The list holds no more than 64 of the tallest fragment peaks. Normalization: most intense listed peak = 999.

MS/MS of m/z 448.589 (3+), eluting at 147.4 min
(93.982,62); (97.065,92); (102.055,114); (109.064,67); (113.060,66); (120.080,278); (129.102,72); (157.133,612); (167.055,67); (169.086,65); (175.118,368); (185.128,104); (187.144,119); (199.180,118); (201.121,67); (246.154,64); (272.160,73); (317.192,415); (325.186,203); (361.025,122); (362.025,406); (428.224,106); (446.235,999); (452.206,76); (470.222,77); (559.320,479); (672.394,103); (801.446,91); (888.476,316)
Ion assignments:
175.118	y1+
246.154	y2+
317.192	y3+
446.235	y4+
559.320	y5+
801.446	y7+
888.476	y8+
185.128	b2+
272.160	b3+
428.224	y4-H2O+
325.186	b4-H2O+
157.133	a2+
201.121	internal LS
102.055	imm E
Leading candidate: ALSAISELIEAAR - 99%
Formula: C58H102N16O20; Monoisotopic mass: 1342.7456 Da; Cleavages seen: 9 of 12; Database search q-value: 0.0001; Source protein: Karyopherin beta, putative (PBANKA_1238800, A0A509ANR0); Protein positions: 739-751; Species: Plasmodium berghei; Order not shown by the fragments: A1-L2, A4-I5, E7-L8

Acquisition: enzyme=trypsin. The instrument in this experiment was Q Exactive Plus.